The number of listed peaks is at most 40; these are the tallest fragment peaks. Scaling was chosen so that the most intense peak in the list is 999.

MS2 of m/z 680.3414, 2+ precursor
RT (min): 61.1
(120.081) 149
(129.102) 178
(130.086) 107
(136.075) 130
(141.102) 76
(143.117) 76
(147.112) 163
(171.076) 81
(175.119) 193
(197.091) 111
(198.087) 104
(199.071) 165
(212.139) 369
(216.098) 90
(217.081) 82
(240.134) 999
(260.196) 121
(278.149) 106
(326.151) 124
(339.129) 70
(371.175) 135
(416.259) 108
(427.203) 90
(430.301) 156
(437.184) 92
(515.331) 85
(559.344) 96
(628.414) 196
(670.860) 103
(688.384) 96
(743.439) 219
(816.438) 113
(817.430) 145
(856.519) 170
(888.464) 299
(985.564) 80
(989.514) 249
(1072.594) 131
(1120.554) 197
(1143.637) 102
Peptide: [Delta:H(2)C(2)]-VNMTAEEEGLLK
How sure: 0.85
Cleavages seen: 9 of 11 | Source protein: L-lactate dehydrogenase C chain (Ldhc, P00342) | Residues: 306-317
Explained peaks: 147.112 y1; 260.196 y2; 430.301 y4; 559.344 y5; 688.384 y6; 817.430 y7; 888.464 y8; 989.514 y9; 1120.554 y10; 240.134 b2; 371.175 b3; 129.102 y1-H2O; 130.086 y1-NH3; 212.139 a2

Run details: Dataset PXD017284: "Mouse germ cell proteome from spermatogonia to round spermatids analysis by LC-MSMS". Taxon: Mus musculus. Conditions of this sample: material: male germ cells; time: round spermatids; fraction: fraction 1. Peptides were generated by digestion with trypsin. The mass spectrometer used was Q Exactive HF, with HCD as the fragmentation method.